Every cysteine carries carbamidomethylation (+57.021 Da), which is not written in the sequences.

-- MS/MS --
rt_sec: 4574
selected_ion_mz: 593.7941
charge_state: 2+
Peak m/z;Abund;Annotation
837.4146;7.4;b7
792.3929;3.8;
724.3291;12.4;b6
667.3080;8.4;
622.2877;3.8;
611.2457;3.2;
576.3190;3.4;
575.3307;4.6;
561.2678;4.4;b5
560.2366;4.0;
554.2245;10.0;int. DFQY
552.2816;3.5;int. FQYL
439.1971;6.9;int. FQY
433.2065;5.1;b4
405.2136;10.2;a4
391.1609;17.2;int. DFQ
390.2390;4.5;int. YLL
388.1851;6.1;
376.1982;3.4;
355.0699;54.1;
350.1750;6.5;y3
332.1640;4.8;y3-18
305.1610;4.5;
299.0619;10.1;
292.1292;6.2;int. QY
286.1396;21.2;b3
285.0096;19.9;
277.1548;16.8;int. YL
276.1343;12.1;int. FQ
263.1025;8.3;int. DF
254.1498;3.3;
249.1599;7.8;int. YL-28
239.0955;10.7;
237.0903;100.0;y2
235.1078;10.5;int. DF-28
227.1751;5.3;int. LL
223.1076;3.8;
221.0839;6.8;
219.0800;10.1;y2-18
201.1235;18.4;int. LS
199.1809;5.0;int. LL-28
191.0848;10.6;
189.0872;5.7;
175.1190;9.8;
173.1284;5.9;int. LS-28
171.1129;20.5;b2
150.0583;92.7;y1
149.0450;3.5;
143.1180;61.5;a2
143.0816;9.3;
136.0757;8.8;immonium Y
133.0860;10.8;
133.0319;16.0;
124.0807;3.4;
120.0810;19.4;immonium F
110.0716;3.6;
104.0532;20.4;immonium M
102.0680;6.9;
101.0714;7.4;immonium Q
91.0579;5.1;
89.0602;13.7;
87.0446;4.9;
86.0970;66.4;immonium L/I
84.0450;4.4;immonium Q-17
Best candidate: GIDFQYLLSM (confidence 99%)
Mass error: -0.3 ppm
Intensity explained: 71%
Bond coverage: 8 of 9
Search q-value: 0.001
From protein: Phosphoribulokinase, plasmid (cfxP, P19924)
Neutral mass: 1185.574 Da
Cleavage: one end was not made by the enzyme

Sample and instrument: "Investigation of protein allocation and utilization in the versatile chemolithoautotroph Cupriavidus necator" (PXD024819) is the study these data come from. organism=Cupriavidus necator H16. Sample conditions: strain: H16 (DSM 428); genome: GCA_000009285.2; material: whole cells; setting: chemostat steady state; medium: minimal medium, ammonium limitation (fructose carbon source); dilution rate: 0.25 per hour. For digestion, trypsin was used. Mass spectrometer Q Exactive HF, fragmentation HCD.